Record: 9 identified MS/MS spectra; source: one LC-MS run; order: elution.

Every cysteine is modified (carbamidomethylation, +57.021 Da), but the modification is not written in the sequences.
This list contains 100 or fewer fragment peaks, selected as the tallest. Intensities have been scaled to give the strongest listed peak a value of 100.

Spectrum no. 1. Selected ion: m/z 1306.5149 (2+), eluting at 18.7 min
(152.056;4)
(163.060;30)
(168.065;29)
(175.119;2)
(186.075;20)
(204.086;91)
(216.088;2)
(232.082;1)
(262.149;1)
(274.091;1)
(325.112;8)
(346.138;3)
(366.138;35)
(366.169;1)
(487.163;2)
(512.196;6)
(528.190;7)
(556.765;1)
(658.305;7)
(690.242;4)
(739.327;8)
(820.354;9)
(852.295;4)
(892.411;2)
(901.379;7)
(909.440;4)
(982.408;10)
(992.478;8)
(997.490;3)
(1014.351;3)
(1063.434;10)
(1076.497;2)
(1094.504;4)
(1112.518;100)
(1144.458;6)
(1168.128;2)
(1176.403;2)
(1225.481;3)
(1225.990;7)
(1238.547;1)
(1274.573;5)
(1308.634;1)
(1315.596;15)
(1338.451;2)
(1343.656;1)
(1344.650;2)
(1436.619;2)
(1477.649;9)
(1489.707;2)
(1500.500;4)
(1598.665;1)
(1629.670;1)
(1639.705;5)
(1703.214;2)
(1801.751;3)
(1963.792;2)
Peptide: DTFVNASR, glycosylated (about 1703 Da of glycan, composition uncertain)
Est. probability: 0.90
Neutral mass: 2611.015 Da
Peak identities:
  168.065 HexNAc-2H2O oxonium
  175.119 y1
  186.075 HexNAc-H2O oxonium
  204.086 HexNAc oxonium
  262.149 y2
  346.138 b3-H2O
  366.138 HexHexNAc oxonium
  528.190 Hex2HexNAc oxonium
  556.765 Y1²⁺
  658.305 Y2²⁺
  739.327 Y3²⁺
  820.354 Y4²⁺
  901.379 Y5²⁺
  909.440 Y0
  1112.518 Y1
  1315.596 Y2
  1477.649 Y3
  1639.705 Y4
  1801.751 Y5

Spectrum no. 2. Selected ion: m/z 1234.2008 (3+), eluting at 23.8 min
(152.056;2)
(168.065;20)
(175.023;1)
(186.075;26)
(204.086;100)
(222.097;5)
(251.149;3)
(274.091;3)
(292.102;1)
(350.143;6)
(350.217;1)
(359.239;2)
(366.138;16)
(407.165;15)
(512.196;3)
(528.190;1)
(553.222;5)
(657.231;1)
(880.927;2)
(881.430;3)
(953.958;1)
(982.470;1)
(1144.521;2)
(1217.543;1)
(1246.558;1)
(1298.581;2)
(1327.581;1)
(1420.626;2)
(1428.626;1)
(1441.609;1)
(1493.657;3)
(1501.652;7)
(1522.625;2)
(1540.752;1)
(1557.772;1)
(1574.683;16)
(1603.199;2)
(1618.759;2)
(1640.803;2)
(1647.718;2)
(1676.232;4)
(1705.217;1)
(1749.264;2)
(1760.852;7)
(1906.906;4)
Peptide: LHVGNYN(HexNAc6Hex3Fuc1NeuAc1)GTAGDALR selected as M+1
Est. probability: 0.90
Elemental formula: C149H239N29O79
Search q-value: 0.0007
Neutral mass: 3699.581 Da (M+1 peak)
Residues whose order the peaks leave open: L1-H2, G4-D12, A13-R15
Peak identities:
  168.065 HexNAc-2H2O oxonium
  186.075 HexNAc-H2O oxonium
  204.086 HexNAc oxonium
  251.149 b2
  274.091 NeuAc-H2O oxonium
  292.102 NeuAc oxonium
  350.217 b3
  359.239 y3
  366.138 HexHexNAc oxonium
  512.196 HexHexNAcFuc oxonium
  528.190 Hex2HexNAc oxonium
  657.231 HexHexNAcNeuAc oxonium
  880.927 Y1²⁺
  881.430 Y1²⁺+i
  953.958 Y1+Fuc²⁺
  982.470 Y2²⁺
  1144.521 Y4²⁺
  1557.772 Y0
  1760.852 Y1
  1906.906 Y1+Fuc

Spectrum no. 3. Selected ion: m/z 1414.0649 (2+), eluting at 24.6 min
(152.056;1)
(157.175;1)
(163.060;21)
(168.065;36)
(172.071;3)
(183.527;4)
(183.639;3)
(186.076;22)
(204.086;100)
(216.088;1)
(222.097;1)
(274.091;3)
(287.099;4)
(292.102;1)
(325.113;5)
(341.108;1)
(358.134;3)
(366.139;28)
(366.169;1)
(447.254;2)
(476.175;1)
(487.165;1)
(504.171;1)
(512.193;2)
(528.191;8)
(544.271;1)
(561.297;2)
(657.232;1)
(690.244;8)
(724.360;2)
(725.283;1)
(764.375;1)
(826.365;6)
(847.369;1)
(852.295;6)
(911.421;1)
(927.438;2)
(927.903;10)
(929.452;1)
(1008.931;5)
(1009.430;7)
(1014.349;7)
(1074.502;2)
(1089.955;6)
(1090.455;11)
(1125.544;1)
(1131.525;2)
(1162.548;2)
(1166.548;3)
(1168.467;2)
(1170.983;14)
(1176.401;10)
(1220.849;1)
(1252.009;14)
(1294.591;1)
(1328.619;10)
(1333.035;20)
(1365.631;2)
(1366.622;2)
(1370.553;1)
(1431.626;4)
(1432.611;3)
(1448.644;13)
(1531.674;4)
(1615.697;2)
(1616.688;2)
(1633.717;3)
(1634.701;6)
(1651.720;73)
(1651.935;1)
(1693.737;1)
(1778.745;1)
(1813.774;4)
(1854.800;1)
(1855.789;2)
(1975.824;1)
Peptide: NGDAYGFYNNSVK with an N-glycan of about 1378 Da, composition not settled
Est. probability: 0.90
Neutral mass: 2826.115 Da
Peak identities:
  168.065 HexNAc-2H2O oxonium
  172.071 b2
  186.076 HexNAc-H2O oxonium
  204.086 HexNAc oxonium
  287.099 b3
  341.108 b4-NH3
  358.134 b4
  366.139 HexHexNAc oxonium
  447.254 y4
  504.171 b5-NH3
  528.191 Hex2HexNAc oxonium
  544.271 y5-NH3
  561.297 y5
  724.360 y6
  725.283 b7
  826.365 Y1²⁺
  911.421 y8-NH3
  927.903 Y2²⁺
  1008.931 Y3²⁺
  1009.430 Y3²⁺+i
  1089.955 Y4²⁺
  1090.455 Y4²⁺+i
  1162.548 y10
  1170.983 Y5²⁺
  1448.644 Y0
  1651.720 Y1
  1854.800 Y2
  1855.789 Y2+i

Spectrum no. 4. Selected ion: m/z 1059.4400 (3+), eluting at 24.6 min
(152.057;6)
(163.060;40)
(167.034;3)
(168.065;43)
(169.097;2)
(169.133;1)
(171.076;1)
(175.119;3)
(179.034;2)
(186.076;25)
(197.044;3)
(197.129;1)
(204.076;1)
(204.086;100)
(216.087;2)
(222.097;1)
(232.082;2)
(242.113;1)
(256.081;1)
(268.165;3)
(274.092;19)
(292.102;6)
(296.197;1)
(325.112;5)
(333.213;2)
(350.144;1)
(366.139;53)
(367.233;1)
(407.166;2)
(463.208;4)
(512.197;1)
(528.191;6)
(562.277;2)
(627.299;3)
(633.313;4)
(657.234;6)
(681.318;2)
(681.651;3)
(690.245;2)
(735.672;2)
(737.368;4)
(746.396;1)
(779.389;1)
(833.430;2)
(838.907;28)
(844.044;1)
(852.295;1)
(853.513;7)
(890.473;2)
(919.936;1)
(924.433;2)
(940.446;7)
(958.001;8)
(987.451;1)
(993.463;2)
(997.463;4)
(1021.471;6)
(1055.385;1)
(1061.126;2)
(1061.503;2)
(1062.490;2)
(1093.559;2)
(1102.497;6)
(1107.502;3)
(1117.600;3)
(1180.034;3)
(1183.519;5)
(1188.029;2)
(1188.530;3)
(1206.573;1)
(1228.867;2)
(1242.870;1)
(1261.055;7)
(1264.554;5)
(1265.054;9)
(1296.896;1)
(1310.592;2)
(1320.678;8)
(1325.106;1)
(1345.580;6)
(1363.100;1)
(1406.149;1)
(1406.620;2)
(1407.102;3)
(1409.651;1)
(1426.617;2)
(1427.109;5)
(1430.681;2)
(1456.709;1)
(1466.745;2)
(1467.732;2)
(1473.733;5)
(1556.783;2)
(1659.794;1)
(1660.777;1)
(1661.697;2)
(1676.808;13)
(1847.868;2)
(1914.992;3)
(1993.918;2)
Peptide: APVVNCSIAVCQR plus an N-glycan near 1703 Da; its composition is open
Est. probability: 0.90
Neutral mass: 3175.298 Da
Peak identities:
  168.065 HexNAc-2H2O oxonium
  169.097 b2
  169.133 int(PV-CO)
  175.119 y1
  186.076 HexNAc-H2O oxonium
  197.129 int(PV)
  204.086 HexNAc oxonium
  268.165 b3
  296.197 int(PVV)
  366.139 HexHexNAc oxonium
  367.233 b4
  463.208 y3
  528.191 Hex2HexNAc oxonium
  562.277 y4
  627.299 Y2³⁺
  633.313 y5
  681.318 Y3³⁺
  681.651 Y3³⁺+i
  737.368 Y0²⁺
  746.396 y6
  833.430 y7
  838.907 Y1²⁺
  940.446 Y2²⁺
  993.463 y8
  1021.471 Y3²⁺
  1102.497 Y4²⁺
  1107.502 y9
  1183.519 Y5²⁺
  1206.573 y10
  1473.733 Y0
  1676.808 Y1

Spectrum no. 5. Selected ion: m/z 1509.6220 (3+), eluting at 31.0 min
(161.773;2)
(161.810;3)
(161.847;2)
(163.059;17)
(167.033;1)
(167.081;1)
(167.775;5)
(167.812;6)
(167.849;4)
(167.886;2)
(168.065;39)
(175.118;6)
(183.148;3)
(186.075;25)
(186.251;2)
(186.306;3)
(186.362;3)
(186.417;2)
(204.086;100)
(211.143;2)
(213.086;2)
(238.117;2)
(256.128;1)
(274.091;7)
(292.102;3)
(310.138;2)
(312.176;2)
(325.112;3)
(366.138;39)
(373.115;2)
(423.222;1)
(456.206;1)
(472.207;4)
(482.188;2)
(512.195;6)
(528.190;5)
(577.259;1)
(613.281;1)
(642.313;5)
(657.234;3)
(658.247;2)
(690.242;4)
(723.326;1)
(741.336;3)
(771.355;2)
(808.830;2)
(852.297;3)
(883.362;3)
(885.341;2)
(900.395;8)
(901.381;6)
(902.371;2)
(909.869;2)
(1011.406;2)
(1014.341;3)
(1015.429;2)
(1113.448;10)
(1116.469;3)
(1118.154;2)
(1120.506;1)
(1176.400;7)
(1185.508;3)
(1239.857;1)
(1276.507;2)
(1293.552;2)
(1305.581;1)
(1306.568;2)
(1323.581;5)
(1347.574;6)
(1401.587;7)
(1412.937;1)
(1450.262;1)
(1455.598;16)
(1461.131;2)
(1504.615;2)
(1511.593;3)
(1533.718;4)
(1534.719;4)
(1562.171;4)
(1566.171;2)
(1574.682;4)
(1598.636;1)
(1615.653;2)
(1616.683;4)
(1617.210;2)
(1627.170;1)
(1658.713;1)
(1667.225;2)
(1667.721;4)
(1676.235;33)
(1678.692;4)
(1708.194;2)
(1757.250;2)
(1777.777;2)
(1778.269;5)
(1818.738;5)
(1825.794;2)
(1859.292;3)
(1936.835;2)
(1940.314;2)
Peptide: LDGPTEQCPDPLPLPAGNCTDEEGICHR with an N-glycan of about 1378 Da, composition not settled
Est. probability: 0.90
Neutral mass: 4525.844 Da
Peak identities:
  168.065 HexNAc-2H2O oxonium
  175.118 y1
  183.148 int(PL-CO)
  186.075 HexNAc-H2O oxonium
  204.086 HexNAc oxonium
  211.143 int(PL)
  213.086 int(PD)
  238.117 int(GPT-H2O)
  256.128 int(GPT)
  310.138 int(PDP)
  312.176 y2
  366.138 HexHexNAc oxonium
  373.115 int(CPD)
  423.222 int(PDPL)
  456.206 int(PTEQ)
  472.207 y3
  528.190 Hex2HexNAc oxonium
  613.281 b6
  642.313 y5
  723.326 b7-H2O
  741.336 b7
  771.355 y6
  883.362 b8-H2O
  900.395 y7
  1015.429 y8
  1113.448 b10
  1116.469 y9
  1185.508 Y2³⁺
  1276.507 y10
  1293.552 Y4³⁺
  1305.581 b12-H2O
  1306.568 b12-NH3
  1323.581 b12
  1347.574 Y5³⁺
  1533.718 b14
  1534.719 b14+i
  1574.682 Y0²⁺
  1598.636 y14-NH3
  1615.653 y14
  1676.235 Y1²⁺
  1777.777 Y2²⁺
  1778.269 Y2²⁺+i
  1825.794 y16

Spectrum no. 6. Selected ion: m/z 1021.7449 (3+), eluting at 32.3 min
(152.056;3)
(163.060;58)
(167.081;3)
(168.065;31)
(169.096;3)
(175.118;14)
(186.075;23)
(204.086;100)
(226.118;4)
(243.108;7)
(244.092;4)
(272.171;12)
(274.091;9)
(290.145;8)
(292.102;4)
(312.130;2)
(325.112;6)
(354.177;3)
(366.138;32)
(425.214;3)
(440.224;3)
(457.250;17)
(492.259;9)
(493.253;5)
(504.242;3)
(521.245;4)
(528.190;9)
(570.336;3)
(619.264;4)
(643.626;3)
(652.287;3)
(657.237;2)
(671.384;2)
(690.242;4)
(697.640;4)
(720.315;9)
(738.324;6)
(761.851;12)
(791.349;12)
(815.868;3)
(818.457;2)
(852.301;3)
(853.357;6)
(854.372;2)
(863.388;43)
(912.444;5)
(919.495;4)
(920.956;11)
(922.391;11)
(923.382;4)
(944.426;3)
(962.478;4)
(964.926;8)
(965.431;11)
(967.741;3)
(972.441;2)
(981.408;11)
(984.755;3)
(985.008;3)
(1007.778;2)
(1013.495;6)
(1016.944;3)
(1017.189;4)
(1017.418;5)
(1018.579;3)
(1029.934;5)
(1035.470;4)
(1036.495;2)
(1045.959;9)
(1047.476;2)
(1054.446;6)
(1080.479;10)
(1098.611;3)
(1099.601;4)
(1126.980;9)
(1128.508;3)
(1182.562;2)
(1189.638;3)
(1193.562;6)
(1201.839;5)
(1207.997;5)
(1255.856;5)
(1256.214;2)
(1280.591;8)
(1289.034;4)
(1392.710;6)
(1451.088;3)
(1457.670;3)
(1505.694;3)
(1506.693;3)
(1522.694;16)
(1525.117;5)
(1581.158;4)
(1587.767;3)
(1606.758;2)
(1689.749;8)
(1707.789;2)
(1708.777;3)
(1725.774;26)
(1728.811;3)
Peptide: NQSLVQDMDSMVR, glycosylated (about 1541 Da of glycan, composition uncertain)
Est. probability: 0.90
Neutral mass: 3062.213 Da
Peak identities:
  168.065 HexNAc-2H2O oxonium
  175.118 y1
  186.075 HexNAc-H2O oxonium
  204.086 HexNAc oxonium
  243.108 b2
  244.092 int(QD)
  312.130 b3-H2O
  366.138 HexHexNAc oxonium
  425.214 b4-H2O
  492.259 y4
  528.190 Hex2HexNAc oxonium
  643.626 Y2³⁺
  697.640 Y3³⁺
  720.315 y6-H2O
  738.324 y6
  761.851 Y0²⁺
  853.357 y7
  863.388 Y1²⁺
  964.926 Y2²⁺
  965.431 Y2²⁺+i
  981.408 y8
  1045.959 Y3²⁺
  1080.479 y9
  1126.980 Y4²⁺
  1193.562 y10
  1207.997 Y5²⁺
  1280.591 y11
  1522.694 Y0
  1725.774 Y1

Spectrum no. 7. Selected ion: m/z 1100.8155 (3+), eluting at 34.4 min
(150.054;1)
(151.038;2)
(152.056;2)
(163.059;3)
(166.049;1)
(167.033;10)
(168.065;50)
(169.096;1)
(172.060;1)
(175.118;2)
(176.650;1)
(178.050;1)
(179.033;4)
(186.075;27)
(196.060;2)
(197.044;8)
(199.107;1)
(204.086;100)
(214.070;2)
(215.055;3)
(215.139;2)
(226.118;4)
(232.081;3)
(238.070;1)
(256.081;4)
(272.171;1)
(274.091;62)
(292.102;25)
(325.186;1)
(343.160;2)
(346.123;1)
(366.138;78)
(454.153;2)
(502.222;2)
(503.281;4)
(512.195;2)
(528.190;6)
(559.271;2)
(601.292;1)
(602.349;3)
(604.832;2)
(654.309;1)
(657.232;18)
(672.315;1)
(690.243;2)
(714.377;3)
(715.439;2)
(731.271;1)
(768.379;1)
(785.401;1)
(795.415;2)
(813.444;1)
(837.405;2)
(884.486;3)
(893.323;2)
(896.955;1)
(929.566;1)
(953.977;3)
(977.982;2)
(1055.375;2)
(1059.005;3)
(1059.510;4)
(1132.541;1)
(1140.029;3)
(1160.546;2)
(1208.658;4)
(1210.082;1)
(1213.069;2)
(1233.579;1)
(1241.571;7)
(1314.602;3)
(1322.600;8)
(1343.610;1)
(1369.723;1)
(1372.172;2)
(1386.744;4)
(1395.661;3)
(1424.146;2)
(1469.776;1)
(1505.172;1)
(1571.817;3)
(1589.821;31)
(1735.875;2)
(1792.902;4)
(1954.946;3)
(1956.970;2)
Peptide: EVNDTLLVNELK, glycosylated (about 1914 Da of glycan, composition uncertain)
Est. probability: 0.90
Neutral mass: 3299.425 Da
Peak identities:
  168.065 HexNAc-2H2O oxonium
  186.075 HexNAc-H2O oxonium
  204.086 HexNAc oxonium
  215.139 int(TL)
  274.091 NeuAc-H2O oxonium
  292.102 NeuAc oxonium
  343.160 b3
  366.138 HexHexNAc oxonium
  503.281 y4
  528.190 Hex2HexNAc oxonium
  602.349 y5
  654.309 b6-H2O
  657.232 HexHexNAcNeuAc oxonium
  672.315 b6
  715.439 y6
  768.379 b7-NH3
  785.401 b7
  795.415 Y1²⁺
  896.955 Y2²⁺
  929.566 y8
  977.982 Y3²⁺
  1059.005 Y4²⁺
  1059.510 Y4²⁺+i
  1140.029 Y5²⁺
  1386.744 Y0
  1589.821 Y1
  1792.902 Y2
  1954.946 Y3

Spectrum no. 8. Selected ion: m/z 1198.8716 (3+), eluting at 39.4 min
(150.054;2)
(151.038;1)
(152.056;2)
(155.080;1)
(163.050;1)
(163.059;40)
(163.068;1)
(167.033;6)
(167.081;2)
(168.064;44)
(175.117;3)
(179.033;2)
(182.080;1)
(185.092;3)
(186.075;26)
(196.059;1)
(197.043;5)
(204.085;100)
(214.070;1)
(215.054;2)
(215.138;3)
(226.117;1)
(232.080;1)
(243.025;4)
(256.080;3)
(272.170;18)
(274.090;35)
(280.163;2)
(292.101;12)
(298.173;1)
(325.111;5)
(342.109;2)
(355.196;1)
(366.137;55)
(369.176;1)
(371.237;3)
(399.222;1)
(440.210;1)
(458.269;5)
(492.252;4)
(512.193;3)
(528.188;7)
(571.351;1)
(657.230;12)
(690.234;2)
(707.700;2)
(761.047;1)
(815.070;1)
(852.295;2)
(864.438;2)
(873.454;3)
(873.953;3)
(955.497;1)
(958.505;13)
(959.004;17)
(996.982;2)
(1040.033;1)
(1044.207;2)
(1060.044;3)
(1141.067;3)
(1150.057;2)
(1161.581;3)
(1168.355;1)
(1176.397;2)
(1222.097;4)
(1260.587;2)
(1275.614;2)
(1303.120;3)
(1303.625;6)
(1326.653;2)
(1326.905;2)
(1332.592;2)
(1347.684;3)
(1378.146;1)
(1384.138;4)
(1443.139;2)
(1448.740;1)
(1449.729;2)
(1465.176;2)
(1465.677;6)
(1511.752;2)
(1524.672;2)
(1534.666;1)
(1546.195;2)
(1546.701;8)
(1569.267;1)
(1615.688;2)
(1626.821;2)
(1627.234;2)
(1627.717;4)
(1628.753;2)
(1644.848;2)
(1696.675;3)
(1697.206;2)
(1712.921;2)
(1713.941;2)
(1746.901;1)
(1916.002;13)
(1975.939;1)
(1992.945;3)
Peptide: GLPSLTSVSWNISVPR, glycosylated (about 1882 Da of glycan, composition uncertain)
Est. probability: 0.90
Neutral mass: 3593.593 Da
Peak identities:
  167.081 int(PS-H2O)
  168.064 HexNAc-2H2O oxonium
  175.117 y1
  185.092 int(PS)
  186.075 HexNAc-H2O oxonium
  204.085 HexNAc oxonium
  215.138 int(LT)
  272.170 y2
  274.090 NeuAc-H2O oxonium
  280.163 int(LPS-H2O)
  292.101 NeuAc oxonium
  298.173 int(LPS)
  355.196 b4
  366.137 HexHexNAc oxonium
  371.237 y3
  399.222 int(PSLT)
  458.269 y4
  512.193 HexHexNAcFuc oxonium
  528.188 Hex2HexNAc oxonium
  571.351 y5
  657.230 HexHexNAcNeuAc oxonium
  761.047 Y3³⁺
  815.070 Y4³⁺
  958.505 y8
  1060.044 Y2²⁺
  1141.067 Y3²⁺
  1222.097 Y4²⁺
  1303.120 Y5²⁺
  1303.625 Y5²⁺+i
  1712.921 Y0
  1916.002 Y1

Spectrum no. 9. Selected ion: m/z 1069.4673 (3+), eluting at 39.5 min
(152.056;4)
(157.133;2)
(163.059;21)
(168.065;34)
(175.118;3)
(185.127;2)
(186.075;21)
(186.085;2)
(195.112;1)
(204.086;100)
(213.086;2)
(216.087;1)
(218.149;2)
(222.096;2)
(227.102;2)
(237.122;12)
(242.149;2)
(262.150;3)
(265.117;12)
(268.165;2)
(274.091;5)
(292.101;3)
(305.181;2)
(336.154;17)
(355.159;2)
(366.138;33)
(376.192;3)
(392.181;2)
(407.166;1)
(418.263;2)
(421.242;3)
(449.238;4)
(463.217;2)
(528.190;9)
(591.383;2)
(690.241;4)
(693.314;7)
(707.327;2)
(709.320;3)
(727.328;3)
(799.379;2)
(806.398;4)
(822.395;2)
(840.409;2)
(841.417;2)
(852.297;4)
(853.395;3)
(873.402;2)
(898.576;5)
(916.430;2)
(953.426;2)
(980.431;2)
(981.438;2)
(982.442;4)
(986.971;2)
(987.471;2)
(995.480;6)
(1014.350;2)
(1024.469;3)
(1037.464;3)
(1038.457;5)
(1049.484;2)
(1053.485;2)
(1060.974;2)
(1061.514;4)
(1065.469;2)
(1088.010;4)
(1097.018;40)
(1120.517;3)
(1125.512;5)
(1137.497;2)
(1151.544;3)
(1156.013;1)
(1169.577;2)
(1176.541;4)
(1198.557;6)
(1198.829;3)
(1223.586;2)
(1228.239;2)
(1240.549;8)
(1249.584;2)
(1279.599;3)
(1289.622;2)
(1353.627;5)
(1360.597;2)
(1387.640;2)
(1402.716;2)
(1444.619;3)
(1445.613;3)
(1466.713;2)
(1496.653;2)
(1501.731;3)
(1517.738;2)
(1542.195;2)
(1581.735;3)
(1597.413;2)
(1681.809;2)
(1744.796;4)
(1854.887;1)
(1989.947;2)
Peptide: TYAIYDLLDTAM(ox)INNSR with an N-glycan of about 1216 Da, composition not settled
Est. probability: 0.90
Neutral mass: 3205.380 Da
Peak identities:
  157.133 int(AI-CO)
  168.065 HexNAc-2H2O oxonium
  175.118 y1
  185.127 int(AI)
  186.075 HexNAc-H2O oxonium
  204.086 HexNAc oxonium
  237.122 a2
  262.150 y2
  265.117 b2
  336.154 b3
  366.138 HexHexNAc oxonium
  376.192 y3
  392.181 int(IYD)
  421.242 a4
  449.238 b4
  463.217 int(AIYD)
  528.190 Hex2HexNAc oxonium
  709.320 b6-H2O
  727.328 b6
  799.379 Y2³⁺
  822.395 b7-H2O
  840.409 b7
  841.417 b7+i
  853.395 Y3³⁺
  995.480 Y0²⁺
  1037.464 y9
  1097.018 Y1²⁺
  1169.577 b10
  1198.557 Y2²⁺
  1360.597 Y4²⁺
  1387.640 b12
  1989.947 Y0

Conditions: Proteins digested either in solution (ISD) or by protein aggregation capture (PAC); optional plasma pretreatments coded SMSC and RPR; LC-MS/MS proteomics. The digestion used trypsin. Precursors were fragmented using HCD.